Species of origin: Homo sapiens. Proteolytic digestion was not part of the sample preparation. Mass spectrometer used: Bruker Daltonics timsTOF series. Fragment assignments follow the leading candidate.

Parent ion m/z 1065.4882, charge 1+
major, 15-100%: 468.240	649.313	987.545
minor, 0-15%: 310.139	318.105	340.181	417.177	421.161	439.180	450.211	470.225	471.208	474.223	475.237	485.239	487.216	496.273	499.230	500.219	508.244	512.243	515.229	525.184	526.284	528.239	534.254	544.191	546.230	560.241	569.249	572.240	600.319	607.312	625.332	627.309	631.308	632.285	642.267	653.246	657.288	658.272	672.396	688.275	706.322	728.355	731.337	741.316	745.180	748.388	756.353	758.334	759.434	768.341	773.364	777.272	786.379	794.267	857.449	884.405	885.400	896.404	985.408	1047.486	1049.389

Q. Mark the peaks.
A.
- y5, 649.313
- int(PLEQ), 468.240
- b7, 756.353
- int(PLE), 340.181
- y5-NH3, 632.285
- a7, 728.355
- b6, 627.309
- y6, 748.388
- y4-H2O, 534.254
- b3, 318.105
- y5-H2O, 631.308
- b8, 884.405
- y6-NH3, 731.337
- b4, 417.177
- p-H2O, 1047.486
- y2, 310.139
- y3, 439.180

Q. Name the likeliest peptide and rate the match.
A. MEGVPLEQY
ID confidence: 99%

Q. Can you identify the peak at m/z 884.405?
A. m/z 884.405 is identified as b8, representing the first 8 residues (MEGVPLEQ), charge 1+.

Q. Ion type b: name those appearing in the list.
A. b3, b4, b6, b7 and b8.